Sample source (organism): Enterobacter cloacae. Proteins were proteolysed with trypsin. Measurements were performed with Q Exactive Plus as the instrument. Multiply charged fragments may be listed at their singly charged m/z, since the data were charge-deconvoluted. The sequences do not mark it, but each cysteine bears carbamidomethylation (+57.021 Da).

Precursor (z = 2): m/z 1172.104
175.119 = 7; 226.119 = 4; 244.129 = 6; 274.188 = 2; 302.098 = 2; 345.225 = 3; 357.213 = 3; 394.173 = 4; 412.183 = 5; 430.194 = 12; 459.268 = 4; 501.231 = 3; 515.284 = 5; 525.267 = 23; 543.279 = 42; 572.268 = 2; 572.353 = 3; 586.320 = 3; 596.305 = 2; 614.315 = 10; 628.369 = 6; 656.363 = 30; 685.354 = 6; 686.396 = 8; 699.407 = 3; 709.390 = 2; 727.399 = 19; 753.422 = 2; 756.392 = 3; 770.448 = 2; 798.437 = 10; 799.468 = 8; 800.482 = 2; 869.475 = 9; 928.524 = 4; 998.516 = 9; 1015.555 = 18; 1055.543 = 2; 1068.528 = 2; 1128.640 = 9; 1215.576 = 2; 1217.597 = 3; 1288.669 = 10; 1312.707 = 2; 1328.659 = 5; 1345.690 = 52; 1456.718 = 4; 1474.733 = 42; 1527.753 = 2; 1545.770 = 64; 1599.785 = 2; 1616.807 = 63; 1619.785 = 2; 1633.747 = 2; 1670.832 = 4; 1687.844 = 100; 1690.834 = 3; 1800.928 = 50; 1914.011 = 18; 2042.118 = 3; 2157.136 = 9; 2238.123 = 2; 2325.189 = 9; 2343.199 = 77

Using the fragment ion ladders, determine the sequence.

With m/z 1172.104 and charge 2+, the precursor has a neutral mass of 2342.193 Da.

y ions in order from the C-terminus, measured from water plus a proton (19.018):
y1 175.119: +156.101 = R
y2 274.188: +99.069 = V
y3 345.225: +71.037 = A
y4 459.268: +114.043 = N
y5 572.353: +113.085 = L/I
y6 686.396: +114.043 = N
y8 928.524: +242.128 = a gap (could be E + L/I, or K + N, in either order)
y9 1015.555: +87.031 = S
y10 1128.640: +113.085 = L/I
y11 1288.669: +160.029 = C(+57.02)
y12 1345.690: +57.021 = G
y13 1474.733: +129.043 = E
y14 1545.770: +71.037 = A
y15 1616.807: +71.037 = A
y16 1687.844: +71.037 = A
y17 1800.928: +113.084 = L/I
y18 1914.011: +113.083 = L/I
y19 2042.118: +128.107 = K
y20 2157.136: +115.018 = D
Between the last y ion and the whole peptide (MH+): 186.06 = a gap (could be W, or A + D, or E + G, in either order)

With a proton (1.007) as the starting point, the b ladder from the N-terminus reads:
b? 302.098: +301.091 = a gap (could be D + W, in either order)
b? 430.194: +128.096 = K
b? 543.279: +113.085 = L/I
b? 656.363: +113.084 = L/I
b? 727.399: +71.036 = A
b? 798.437: +71.038 = A
b? 869.475: +71.038 = A
b? 998.516: +129.041 = E
b? 1055.543: +57.027 = G
b? 1215.576: +160.033 = C(+57.02)
b? 1328.659: +113.083 = L/I

Sequence with mass gaps: [gap 186.06]DKLLAAAEGCLS[gap 242.128]NLNAVR. Each L may be isoleucine.

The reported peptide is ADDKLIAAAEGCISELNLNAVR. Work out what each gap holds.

The gap of 186.06 is AD, calculated 186.064.
The gap of 242.128 is EL, calculated 242.127.
The peptide's calculated mass is 2342.190 Da.

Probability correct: 0.99
Assignments:
ion	m/z
y1	175.119
internal DK	244.129
y2	274.188
b3	302.098
y3	345.225
internal DKL	357.213
b4-H2O	412.183
b4	430.194
y4	459.268
a5	515.284
b5-H2O	525.267
b5	543.279
y5	572.353
a6	628.369
b6	656.363
y6	686.396
a7	699.407
b7-H2O	709.390
b7	727.399
b8	798.437
b9	869.475
y8	928.524
b10	998.516
y9	1015.555
b11	1055.543
y10	1128.640
b12	1215.576
y11	1288.669
b13	1328.659
y12	1345.690
y13-H2O	1456.718
y13	1474.733
y14-H2O	1527.753
y14	1545.770
y15-NH3	1599.785
y15	1616.807
y16-NH3	1670.832
y16	1687.844
y17	1800.928
y18	1914.011
y19	2042.118
y20	2157.136
parent	2343.199